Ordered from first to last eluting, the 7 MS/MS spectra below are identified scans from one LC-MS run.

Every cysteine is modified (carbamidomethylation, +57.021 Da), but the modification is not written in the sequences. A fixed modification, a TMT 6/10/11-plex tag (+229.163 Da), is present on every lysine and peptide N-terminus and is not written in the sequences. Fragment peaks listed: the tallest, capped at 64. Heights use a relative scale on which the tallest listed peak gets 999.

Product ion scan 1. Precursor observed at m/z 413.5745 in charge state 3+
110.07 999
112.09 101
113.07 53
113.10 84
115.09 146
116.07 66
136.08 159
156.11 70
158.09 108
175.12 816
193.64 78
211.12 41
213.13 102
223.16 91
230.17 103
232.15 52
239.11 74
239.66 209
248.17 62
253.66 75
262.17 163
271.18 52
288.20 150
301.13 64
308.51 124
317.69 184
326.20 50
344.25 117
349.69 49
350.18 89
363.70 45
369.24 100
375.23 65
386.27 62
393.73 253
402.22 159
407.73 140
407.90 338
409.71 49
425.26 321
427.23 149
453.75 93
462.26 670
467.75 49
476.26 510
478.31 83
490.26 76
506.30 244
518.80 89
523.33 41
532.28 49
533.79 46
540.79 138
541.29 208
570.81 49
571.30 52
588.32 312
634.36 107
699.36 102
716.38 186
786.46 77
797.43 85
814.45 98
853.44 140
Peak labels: 110.07 [immonium H], 112.09 [immonium R-NH3], 136.08 [immonium Y], 158.09 [y1-NH3], 175.12 [y1], 193.64 [b1 2+], 213.13 [y3 2+], 230.17 [whole tag], 253.66 [b2-NH3 2+], 262.17 [b2 2+], 271.18 [y2-NH3], 288.20 [y2], 301.13 [internal-YH], 317.69 [b3-NH3 2+], 326.20 [b3 2+], 350.18 [y5-NH3 2+], 386.27 [b1], 407.73 [b4 2+], 407.90 [precursor-NH3 3+], 425.26 [y3], 427.23 [y6 2+], 467.75 [b5-NH3 2+], 476.26 [b5 2+], 506.30 [b2-NH3], 523.33 [b2], 571.30 [y4-NH3], 588.32 [y4], 634.36 [b3-NH3], 699.36 [y5-NH3], 716.38 [y5], 786.46 [a4], 797.43 [b4-NH3], 814.45 [b4], 853.44 [y6]
Match: RHQYHIR
Confidence: confident
Other contenders: none

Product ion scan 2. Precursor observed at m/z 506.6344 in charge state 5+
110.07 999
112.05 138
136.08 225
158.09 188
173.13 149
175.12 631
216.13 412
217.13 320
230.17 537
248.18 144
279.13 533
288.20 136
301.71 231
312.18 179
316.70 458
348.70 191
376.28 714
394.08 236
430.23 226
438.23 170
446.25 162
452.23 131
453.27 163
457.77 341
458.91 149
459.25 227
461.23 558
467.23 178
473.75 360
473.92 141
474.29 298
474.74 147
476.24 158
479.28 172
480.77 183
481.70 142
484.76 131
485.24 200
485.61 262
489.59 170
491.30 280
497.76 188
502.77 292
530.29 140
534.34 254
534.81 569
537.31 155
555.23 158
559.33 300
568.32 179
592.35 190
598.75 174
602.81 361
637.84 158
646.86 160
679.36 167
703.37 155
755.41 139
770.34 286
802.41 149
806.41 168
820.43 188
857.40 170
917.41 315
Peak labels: 110.07 [immonium H], 158.09 [y1-NH3], 175.12 [y1], 230.17 [whole tag], 480.77 [b4 2+], 555.23 [y9 2+], 598.75 [y10 2+], 602.81 [b6 2+]
Match: KEEDEDESDEDDHHVSR
Confidence: probable
Other contenders: none

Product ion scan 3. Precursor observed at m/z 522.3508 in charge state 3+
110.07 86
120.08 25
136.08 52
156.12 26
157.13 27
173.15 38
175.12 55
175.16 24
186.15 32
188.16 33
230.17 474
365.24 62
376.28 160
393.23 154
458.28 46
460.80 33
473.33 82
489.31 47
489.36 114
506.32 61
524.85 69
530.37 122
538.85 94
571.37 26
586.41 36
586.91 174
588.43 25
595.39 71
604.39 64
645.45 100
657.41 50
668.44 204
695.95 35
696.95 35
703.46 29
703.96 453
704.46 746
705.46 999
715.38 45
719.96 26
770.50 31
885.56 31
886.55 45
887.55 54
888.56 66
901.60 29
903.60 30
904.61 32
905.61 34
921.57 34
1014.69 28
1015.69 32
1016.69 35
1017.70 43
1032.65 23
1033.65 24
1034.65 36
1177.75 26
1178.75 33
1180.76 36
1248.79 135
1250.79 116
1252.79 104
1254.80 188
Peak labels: 136.08 [immonium Y], 230.17 [whole tag], 365.24 [a1], 376.28 [y1], 393.23 [b1], 460.80 [b4 2+], 489.31 [b5 2+], 489.36 [y2], 506.32 [b2], 530.37 [y6 2+], 538.85 [b6 2+], 586.91 [y7 2+], 588.43 [y3], 595.39 [b7 2+], 645.45 [y4]
Match: YLGKGVLK
Confidence: confident
Other contenders: none

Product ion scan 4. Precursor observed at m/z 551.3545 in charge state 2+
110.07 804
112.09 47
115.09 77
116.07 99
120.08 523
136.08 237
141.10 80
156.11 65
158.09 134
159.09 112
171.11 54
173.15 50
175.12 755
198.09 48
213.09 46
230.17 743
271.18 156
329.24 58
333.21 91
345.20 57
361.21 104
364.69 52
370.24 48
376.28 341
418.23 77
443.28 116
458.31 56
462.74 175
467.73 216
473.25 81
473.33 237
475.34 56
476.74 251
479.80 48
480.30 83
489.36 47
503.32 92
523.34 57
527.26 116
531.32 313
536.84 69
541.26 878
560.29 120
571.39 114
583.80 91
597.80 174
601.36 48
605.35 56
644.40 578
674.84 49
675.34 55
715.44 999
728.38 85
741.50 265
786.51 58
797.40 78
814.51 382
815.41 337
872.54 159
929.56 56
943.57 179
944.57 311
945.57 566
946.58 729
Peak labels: 112.09 [immonium R-NH3], 158.09 [y1-NH3], 175.12 [y1], 230.17 [whole tag], 271.18 [y2-NH3], 333.21 [a1], 361.21 [b1], 370.24 [y3-NH3], 418.23 [b2], 458.31 [y4], 503.32 [a3], 531.32 [b3], 571.39 [y5], 644.40 [b4], 715.44 [b5], 741.50 [y7], 786.51 [a6], 814.51 [b6]
Match: MGLLAVLR
Confidence: confident
Other contenders: none

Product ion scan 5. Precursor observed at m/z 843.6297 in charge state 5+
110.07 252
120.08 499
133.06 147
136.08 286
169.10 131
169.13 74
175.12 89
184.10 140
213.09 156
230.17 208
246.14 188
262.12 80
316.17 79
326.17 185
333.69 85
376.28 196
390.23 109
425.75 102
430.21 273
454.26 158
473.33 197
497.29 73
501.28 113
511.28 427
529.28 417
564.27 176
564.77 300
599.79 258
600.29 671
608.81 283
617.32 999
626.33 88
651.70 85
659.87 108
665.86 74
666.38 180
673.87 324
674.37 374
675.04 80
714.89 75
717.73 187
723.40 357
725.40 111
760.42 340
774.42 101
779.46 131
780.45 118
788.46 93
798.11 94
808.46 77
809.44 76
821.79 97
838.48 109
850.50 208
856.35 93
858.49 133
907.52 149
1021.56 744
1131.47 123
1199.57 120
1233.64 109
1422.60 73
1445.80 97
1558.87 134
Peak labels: 110.07 [immonium H], 120.08 [immonium F], 136.08 [immonium Y], 175.12 [y1], 230.17 [whole tag], 675.04 [b14 3+], 717.73 [b15 3+], 760.42 [b16 3+], 798.11 [b17 3+], 821.79 [b18 3+], 856.35 [y6], 1131.47 [y8], 1422.60 [y11]
Match: VVFEKPFGHDHLSAQQLASELGSFFQEEEMYR
Confidence: probable
Other contenders: none

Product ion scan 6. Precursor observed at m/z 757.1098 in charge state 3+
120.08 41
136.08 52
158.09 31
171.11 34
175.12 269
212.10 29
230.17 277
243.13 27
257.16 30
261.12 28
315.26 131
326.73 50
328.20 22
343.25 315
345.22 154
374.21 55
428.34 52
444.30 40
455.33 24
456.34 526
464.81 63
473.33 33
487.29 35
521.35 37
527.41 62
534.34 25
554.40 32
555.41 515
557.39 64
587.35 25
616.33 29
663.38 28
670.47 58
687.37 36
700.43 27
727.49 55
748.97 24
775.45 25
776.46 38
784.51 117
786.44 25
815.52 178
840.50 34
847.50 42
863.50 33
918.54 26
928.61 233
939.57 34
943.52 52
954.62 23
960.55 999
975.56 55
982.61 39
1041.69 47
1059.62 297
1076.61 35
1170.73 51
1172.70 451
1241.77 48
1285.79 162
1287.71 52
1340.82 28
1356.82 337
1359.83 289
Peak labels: 120.08 [immonium F], 158.09 [y1-NH3], 175.12 [y1], 212.10 [internal-GGP], 230.17 [whole tag], 315.26 [a1], 343.25 [b1], 444.30 [b2], 534.34 [y4], 557.39 [b3], 663.38 [y5], 670.47 [b4], 727.49 [b5], 776.46 [y6], 784.51 [b6], 847.50 [y7], 918.54 [y8], 954.62 [a8], 975.56 [y9], 982.61 [b8], 1076.61 [y10], 1287.71 [y12]
Match: LTLLGGPTPNTGAALEFVLR
Confidence: confident
Other contenders: none

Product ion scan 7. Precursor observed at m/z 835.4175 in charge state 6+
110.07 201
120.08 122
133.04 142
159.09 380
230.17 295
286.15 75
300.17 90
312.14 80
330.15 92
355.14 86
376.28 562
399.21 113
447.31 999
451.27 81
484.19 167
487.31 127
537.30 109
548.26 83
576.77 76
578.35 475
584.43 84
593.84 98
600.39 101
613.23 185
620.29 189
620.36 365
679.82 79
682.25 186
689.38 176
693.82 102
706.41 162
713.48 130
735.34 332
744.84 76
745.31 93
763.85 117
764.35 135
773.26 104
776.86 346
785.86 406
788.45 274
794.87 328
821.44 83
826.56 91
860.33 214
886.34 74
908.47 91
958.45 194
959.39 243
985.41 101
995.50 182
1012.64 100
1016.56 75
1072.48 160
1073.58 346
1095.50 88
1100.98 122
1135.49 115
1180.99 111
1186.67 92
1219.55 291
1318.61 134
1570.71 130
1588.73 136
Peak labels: 110.07 [immonium H], 120.08 [immonium F], 133.04 [immonium C(cam)], 159.09 [immonium W], 230.17 [whole tag], 286.15 [internal-VW], 300.17 [internal-WL], 312.14 [internal-PMT-H2O], 330.15 [internal-PMT], 355.14 [internal-PPC], 376.28 [y1], 447.31 [y2], 484.19 [internal-PPCE], 487.31 [internal-KE], 548.26 [b6 2+], 576.77 [b7 2+], 578.35 [y3], 584.43 [internal-LLK], 600.39 [internal-LKE], 613.23 [internal-PPCEE], 620.29 [b8 2+], 689.38 [y4-NH3], 693.82 [b9 2+], 706.41 [y4], 713.48 [internal-LLKE], 735.34 [b10-H2O 2+], 773.26 [internal-PPCEEC], 785.86 [b11-H2O 2+], 794.87 [b11 2+], 821.44 [y5], 908.47 [y6], 958.45 [b5], 995.50 [y7], 1095.50 [b6], 1100.98 [b16 2+], 1180.99 [b17 2+], 1570.71 [b11-H2O], 1588.73 [b11]
Match: DYWTYHGSFTTPPCEECIVWLLLKEPMTVSSDQMAK
Confidence: probable
Other contenders: none

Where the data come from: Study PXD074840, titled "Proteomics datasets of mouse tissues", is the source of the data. Sample: Mus musculus. Tissue-resolved proteome and N-glycoproteome atlas of adult male and female C57BL/6N mice across many tissues. Each tissue was analysed as a TMT 11-plex set of five males and five females plus a pooled reference. Conditions of this sample: strain: C57BL/6N; sex: male and female mixed in TMT set. Peptides were generated by digestion with trypsin. The instrument in this experiment was Orbitrap Exploris 240; ions were fragmented by HCD.